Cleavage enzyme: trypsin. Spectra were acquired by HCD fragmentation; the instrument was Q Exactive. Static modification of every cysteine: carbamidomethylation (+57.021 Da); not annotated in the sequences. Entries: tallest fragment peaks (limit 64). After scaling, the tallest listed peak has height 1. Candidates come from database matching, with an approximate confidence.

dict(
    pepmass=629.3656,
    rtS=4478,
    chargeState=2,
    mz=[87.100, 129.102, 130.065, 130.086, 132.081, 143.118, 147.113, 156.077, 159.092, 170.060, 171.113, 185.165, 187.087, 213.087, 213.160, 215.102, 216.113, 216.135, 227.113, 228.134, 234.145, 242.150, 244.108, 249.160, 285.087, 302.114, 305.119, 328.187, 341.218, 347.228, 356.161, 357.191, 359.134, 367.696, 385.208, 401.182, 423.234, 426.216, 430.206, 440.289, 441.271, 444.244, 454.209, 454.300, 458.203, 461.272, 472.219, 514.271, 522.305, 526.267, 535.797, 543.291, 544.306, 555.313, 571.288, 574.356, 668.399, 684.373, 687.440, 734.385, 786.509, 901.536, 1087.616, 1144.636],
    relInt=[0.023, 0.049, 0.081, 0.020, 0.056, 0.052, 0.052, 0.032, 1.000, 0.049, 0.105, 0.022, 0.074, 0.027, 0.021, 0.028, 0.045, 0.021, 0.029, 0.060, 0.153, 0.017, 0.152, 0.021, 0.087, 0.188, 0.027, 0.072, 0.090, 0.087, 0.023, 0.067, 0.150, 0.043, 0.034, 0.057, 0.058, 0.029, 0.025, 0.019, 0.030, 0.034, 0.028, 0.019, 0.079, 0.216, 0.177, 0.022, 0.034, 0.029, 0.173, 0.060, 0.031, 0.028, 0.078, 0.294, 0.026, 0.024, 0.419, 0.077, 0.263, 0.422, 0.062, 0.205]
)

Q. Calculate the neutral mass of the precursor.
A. The m/z less the proton mass (1.00728), all multiplied by 2, is 1256.717 Da.

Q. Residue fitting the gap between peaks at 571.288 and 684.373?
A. A residue mass of 113.084, that of leucine or isoleucine (L/I), matches the observed gap of 113.085.

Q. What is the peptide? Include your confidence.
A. LGWDVIINLSK
ID confidence: 0.99
Alternative assignments: none close

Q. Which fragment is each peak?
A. 147.113 y1, 234.145 y2, 347.228 y3, 461.272 y4, 574.356 y5, 687.440 y6, 786.509 y7, 901.536 y8, 1087.616 y9, 544.306 y9^2+, 1144.636 y10, 171.113 b2, 357.191 b3, 472.219 b4, 571.288 b5, 684.373 b6, 129.102 y1-H2O, 130.086 y1-NH3, 216.135 y2-H2O, 444.244 y4-NH3, 535.797 y9-NH3^2+, 454.209 b4-H2O, 143.118 a2, 543.291 a5, 185.165 int. VI-CO, 213.160 int. VI, 215.102 int. DV, 216.113 int. GW-CO, 228.134 int. IN, 244.108 int. GW, 302.114 int. WD, 328.187 int. DVI, 341.218 int. IIN, 359.134 int. GWD, 401.182 int. WDV, 440.289 int. VIIN, 441.271 int. DVII, 454.300 int. IINL, 458.203 int. GWDV, 159.092 immonium W